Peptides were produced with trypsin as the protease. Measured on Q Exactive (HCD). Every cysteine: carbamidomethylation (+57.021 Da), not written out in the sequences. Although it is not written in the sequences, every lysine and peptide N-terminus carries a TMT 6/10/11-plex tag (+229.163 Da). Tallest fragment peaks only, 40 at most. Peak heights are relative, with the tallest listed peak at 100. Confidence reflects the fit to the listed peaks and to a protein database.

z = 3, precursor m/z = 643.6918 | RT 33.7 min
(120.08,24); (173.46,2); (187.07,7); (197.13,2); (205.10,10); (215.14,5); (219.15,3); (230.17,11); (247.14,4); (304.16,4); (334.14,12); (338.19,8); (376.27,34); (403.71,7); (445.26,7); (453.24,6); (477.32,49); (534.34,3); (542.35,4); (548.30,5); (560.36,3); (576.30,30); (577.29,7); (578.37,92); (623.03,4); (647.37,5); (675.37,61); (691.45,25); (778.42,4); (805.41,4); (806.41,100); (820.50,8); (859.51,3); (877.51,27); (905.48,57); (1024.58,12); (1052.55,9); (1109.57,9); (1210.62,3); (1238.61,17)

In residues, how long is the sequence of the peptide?
A total of 13 residues.

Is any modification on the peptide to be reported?
No, nothing to report.

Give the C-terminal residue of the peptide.
Lysine, written K.

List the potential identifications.
TNMVMVFGEITTK (firm)

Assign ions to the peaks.
376.27: y1 | 477.32: y2 | 578.37: y3 | 691.45: y4 | 820.50: y5 | 877.51: y6 | 1024.58: y7 | 445.26: b2 | 576.30: b3 | 675.37: b4 | 806.41: b5 | 905.48: b6 | 1052.55: b7 | 1109.57: b8 | 1238.61: b9 | 560.36: y3-H2O | 859.51: y6-H2O | 548.30: a3 | 647.37: a4 | 778.42: a5 | 1210.62: a9 | 187.07: int(GE) | 197.13: int(IT-H2O) | 205.10: int(FG) | 215.14: int(IT) | 219.15: int(VF-CO) | 247.14: int(VF) | 304.16: int(VFG) | 334.14: int(FGE) | 120.08: immonium F | 230.17: tag ion

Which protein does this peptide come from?
S-adenosylmethionine synthase 4 (METK4, Q9LUT2), residues 48 to 60; it is shared, with other genes numbering 4.

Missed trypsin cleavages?
None.

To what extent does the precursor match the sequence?
Computed m/z 643.6912, giving +1.0 ppm error.

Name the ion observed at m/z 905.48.
Peak at m/z 905.48, assigned b6: the first 6 residues (TNMVMV), charge 1+.